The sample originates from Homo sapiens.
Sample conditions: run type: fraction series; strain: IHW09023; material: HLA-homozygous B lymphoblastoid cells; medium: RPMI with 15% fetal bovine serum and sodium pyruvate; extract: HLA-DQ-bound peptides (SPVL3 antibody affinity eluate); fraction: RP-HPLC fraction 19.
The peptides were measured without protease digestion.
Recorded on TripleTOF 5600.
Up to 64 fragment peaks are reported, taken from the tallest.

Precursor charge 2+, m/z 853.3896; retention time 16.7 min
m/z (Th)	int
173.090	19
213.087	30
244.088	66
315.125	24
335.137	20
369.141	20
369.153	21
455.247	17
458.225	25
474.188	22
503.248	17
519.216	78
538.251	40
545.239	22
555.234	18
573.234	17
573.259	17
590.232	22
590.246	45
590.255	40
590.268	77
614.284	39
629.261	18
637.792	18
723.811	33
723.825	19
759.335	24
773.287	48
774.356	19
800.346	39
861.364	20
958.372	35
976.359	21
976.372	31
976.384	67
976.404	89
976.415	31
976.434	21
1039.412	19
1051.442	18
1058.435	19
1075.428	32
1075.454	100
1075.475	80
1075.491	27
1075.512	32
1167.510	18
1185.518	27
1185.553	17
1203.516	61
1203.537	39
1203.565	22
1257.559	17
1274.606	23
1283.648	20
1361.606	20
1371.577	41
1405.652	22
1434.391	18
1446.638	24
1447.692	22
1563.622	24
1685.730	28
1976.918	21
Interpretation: APSYGNPSSDVQADGALG (90%)
PTMs: none
Chemical formula: C71H108N20O29
Monoisotopic mass: 1704.7591 Da
Precursor error: +3.2 ppm
Explained intensity: 32%
Backbone bonds with an ion: 8 of 17
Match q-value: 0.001
Protein match: B-lymphocyte antigen CD19 (CD19, P15391)
Residues: 375-392
Species: Homo sapiens
Measured neutral mass: 1704.765 Da
Order taken from the database: A1-N6, P7-S8, D14-G15, A16-G18
Peak identities:
976.40: b10
1075.48: b11
519.22: internal PSYGN
1371.58: b14-H2O
590.26: b6
1203.54: b12
614.28: y7-NH3
958.37: b10-H2O
1185.52: b12-H2O
1446.64: b15
1274.61: b13
335.14: internal YGN
861.36: b9
774.36: b8
1058.44: b11-NH3
573.23: b6-NH3
503.25: y6
1257.56: b13-NH3